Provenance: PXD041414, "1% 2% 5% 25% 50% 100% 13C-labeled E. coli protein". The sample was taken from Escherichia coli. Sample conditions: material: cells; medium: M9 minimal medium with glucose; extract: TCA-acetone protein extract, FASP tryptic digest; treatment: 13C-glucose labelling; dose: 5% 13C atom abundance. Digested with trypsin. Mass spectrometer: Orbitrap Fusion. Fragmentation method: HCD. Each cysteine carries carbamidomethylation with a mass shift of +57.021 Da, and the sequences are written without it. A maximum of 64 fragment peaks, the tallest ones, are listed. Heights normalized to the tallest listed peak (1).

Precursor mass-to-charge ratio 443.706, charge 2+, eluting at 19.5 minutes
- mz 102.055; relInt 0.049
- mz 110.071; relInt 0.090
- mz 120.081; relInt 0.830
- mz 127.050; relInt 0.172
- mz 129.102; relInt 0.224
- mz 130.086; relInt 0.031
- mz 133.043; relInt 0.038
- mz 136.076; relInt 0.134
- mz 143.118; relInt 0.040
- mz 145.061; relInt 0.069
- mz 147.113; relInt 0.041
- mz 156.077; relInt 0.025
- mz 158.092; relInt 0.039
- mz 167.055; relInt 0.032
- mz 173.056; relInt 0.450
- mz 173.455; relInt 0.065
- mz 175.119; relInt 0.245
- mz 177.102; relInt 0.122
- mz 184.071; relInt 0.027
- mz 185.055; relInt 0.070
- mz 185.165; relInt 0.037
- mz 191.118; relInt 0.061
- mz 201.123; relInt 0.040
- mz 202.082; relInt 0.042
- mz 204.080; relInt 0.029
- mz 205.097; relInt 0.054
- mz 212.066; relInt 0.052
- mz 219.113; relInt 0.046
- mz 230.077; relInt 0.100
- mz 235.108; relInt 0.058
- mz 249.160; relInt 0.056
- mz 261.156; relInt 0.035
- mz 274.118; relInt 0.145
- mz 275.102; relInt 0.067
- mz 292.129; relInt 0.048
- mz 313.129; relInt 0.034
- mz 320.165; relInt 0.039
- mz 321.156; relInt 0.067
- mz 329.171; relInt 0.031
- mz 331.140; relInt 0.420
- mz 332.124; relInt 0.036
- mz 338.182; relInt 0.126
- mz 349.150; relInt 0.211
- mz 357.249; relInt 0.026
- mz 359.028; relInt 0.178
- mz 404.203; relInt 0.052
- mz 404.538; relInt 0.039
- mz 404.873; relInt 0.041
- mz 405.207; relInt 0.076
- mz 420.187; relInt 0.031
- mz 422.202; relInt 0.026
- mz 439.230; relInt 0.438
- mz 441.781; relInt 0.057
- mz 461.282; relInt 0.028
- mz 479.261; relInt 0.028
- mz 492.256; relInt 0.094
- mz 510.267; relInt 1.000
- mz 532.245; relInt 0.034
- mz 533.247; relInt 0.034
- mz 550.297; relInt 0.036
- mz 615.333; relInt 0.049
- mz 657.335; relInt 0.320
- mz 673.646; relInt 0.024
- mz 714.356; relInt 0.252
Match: GN(+0.98)GFATYR (confident, 98%)
Modified residues: deamidation on N2
Chemical formula: C39H55N11O13
Calculated mass: 885.3981 Da
Cleavages seen: 6 of 7
Protein match: Outer membrane porin C (ompC, Q8XE41)
Precursor neutral mass: 885.397 Da
Order not shown by the fragments: G1-N2
Peak annotations: 120.08 -> immonium F; 136.08 -> immonium Y; 145.06 -> a2; 158.09 -> y1-NH3; 173.06 -> b2; 175.12 -> y1; 177.10 -> internal GF-CO; 191.12 -> internal FA-CO; 202.08 -> a3; 205.10 -> internal GF; 212.07 -> b3-H2O; 219.11 -> internal FA; 230.08 -> b3; 320.17 -> y5-H2O++; 321.16 -> y2-NH3; 329.17 -> y5++; 338.18 -> y2; 422.20 -> y3-NH3; 439.23 -> y3; 492.26 -> y4-H2O; 510.27 -> y4; 657.34 -> y5; 714.36 -> y6